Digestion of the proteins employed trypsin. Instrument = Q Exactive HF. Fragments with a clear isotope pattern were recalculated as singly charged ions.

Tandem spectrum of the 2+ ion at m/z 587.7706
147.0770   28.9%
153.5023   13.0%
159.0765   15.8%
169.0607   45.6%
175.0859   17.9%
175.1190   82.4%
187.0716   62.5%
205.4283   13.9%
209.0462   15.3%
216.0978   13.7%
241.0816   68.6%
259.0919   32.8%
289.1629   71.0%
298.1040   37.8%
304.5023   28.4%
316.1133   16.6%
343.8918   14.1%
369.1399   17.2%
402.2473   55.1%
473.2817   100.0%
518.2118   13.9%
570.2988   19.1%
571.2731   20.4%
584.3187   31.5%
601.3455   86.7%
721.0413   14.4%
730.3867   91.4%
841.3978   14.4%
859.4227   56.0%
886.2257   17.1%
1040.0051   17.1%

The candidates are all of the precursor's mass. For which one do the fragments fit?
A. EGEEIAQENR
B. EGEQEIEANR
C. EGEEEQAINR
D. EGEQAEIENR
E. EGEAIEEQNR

C
Matched b and y ions stand at 6 for A, 5 for B, 9 for C, 5 for D and 5 for E.

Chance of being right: 0.99
Ion assignments: 159.0765 [a2] | 169.0607 [b2-H2O] | 175.1190 [y1] | 187.0716 [b2] | 241.0816 [int. EE-H2O] | 259.0919 [int. EE] | 289.1629 [y2] | 298.1040 [b3-H2O] | 316.1133 [b3] | 402.2473 [y3] | 473.2817 [y4] | 584.3187 [y5-NH3] | 601.3455 [y5] | 730.3867 [y6] | 859.4227 [y7]